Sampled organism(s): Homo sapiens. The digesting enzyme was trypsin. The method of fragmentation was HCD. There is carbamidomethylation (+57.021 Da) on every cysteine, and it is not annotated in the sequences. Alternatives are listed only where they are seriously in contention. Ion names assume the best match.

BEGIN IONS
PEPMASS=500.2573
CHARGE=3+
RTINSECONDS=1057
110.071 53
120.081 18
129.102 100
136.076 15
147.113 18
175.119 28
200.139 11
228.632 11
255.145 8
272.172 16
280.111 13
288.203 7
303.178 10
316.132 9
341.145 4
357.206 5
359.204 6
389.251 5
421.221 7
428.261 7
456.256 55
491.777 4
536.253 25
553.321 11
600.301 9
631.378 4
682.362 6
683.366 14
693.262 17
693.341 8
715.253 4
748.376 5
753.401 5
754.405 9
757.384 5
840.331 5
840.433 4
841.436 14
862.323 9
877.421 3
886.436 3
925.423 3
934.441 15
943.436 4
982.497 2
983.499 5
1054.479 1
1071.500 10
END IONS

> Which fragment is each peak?
imm. H	110.071
y1	175.119
a2	272.172
y2	288.203
y3	389.251
b3	428.261
y9²⁺	536.253
y10²⁺	600.301
y11²⁺	693.341
y6	748.376
y7	877.421
y8	934.441
y9-NH3	1054.479
y9	1071.500

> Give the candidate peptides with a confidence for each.
- IWKHGECAQTIR | 99%

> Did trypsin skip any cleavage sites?
Yes, 1: after K3.

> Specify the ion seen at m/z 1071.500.
The signal at m/z 1071.500 corresponds to y9, namely the last 9 residues (HGECAQTIR), charge 1+.